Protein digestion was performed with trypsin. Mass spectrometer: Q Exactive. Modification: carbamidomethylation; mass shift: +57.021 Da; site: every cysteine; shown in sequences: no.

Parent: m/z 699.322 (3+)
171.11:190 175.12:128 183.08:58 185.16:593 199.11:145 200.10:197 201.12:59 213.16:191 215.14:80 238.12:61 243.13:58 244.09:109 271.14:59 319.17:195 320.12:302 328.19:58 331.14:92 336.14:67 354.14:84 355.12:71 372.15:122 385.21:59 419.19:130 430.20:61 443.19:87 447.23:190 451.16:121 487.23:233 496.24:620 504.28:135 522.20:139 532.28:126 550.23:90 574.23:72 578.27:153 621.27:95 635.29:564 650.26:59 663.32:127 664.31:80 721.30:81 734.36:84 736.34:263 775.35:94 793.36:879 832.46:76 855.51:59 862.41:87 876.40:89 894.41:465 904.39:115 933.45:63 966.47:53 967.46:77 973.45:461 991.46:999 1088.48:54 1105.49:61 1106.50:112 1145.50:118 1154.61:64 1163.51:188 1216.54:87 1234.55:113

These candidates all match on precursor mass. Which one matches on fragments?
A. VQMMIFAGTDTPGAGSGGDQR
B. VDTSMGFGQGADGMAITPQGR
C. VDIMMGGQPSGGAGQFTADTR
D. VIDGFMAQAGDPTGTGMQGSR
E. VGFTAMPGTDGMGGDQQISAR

D: VIDGFMAQAGDPTGTGMQGSR. Ion types: b and y; matched: 2 for A, 1 for B, 3 for C, 22 for D and 3 for E.

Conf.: 99%
Fragment annotation: [(991.46, "y10"), (793.36, "y8"), (496.24, "y10^2+"), (185.16, "a2"), (635.29, "y6"), (894.41, "y9"), (973.45, "b10-NH3"), (320.12, "internal-DGF"), (736.34, "y7"), (487.23, "y10-H2O^2+"), (200.10, "internal-AQ"), (319.17, "y3"), (213.16, "b2"), (171.11, "internal-PT-CO"), (447.23, "y4"), (1163.51, "y12"), (578.27, "y5"), (199.11, "internal-PT"), (504.28, "a5"), (175.12, "y1"), (663.32, "b6"), (532.28, "b5"), (372.15, "internal-QAGD"), (451.16, "internal-DGFM"), (1145.50, "y12-H2O"), (1234.55, "y13"), (1106.50, "y11"), (244.09, "internal-AGD"), (775.35, "y8-H2O"), (331.14, "internal-MAQ"), (876.40, "y9-H2O"), (862.41, "b8"), (1216.54, "y13-H2O"), (734.36, "b7"), (336.14, "internal-GFM"), (933.45, "b9"), (1105.49, "b11"), (271.14, "internal-AQA"), (385.21, "b4"), (328.19, "b3"), (1088.48, "b11-NH3")]